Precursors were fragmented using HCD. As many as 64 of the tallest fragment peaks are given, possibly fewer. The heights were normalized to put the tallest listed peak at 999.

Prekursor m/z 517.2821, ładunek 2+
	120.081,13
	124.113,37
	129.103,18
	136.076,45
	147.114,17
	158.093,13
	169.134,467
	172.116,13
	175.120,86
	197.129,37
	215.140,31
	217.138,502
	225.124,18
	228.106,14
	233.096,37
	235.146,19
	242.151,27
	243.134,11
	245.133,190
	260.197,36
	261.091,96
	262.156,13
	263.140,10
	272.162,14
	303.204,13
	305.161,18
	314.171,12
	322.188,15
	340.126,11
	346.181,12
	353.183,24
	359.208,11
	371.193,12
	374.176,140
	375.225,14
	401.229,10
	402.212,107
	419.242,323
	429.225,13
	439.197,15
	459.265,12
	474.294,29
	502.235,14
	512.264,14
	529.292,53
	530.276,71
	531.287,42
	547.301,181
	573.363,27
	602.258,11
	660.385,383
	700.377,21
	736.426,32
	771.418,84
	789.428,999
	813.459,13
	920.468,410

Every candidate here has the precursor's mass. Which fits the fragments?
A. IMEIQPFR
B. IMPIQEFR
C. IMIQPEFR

Pick A, IMEIQPFR.

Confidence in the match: 99%
Ions assigned:
imm. F: 120.081
y1-NH3: 158.093
y1: 175.120
int EI-CO: 215.140
a2: 217.138
int EI-H2O: 225.124
int ME-CO: 233.096
int IQ: 242.151
int EI: 243.134
b2: 245.133
int ME: 261.091
y2-NH3: 305.161
y2: 322.188
a3: 346.181
int EIQ-H2O: 353.183
int EIQ: 371.193
b3: 374.176
y3-H2O: 401.229
y3-NH3: 402.212
y3: 419.242
int MEIQ: 502.235
y4-H2O: 529.292
y4-NH3: 530.276
y4: 547.301
y5: 660.385
y6-H2O: 771.418
y6: 789.428
y7: 920.468